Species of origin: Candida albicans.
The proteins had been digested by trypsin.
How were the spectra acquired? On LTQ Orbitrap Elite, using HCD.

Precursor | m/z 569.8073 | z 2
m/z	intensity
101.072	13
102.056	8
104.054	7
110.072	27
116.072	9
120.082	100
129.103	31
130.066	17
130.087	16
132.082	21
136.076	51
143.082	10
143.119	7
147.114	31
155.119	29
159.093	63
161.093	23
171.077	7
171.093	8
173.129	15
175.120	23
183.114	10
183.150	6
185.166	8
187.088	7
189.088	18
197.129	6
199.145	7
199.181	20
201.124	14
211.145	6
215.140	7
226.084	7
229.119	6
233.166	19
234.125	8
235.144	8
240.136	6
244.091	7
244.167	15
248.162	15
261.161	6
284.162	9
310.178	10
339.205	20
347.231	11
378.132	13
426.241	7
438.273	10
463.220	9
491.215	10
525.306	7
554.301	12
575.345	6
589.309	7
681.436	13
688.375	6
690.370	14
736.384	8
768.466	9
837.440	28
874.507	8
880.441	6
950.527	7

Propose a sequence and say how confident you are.
TSIFDDIVTK
Confidence: 99%
Lower-ranked matches: n/a

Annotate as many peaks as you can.
imm. F at 120.082 | y1-H2O at 129.103 | y1-NH3 at 130.087 | y1 at 147.114 | a2 at 161.093 | b2-H2O at 171.077 | b2 at 189.088 | y2 at 248.162 | b3-H2O at 284.162 | y3 at 347.231 | internal FDD at 378.132 | internal SIFD at 463.220 | internal IFDD at 491.215 | y5 at 575.345 | y6 at 690.370 | y7 at 837.440 | y8 at 950.527

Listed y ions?
y1, y2, y3, y5, y6, y7 and y8.

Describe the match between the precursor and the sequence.
The calculated m/z comes out at 569.8032, for an error of +7.3 ppm.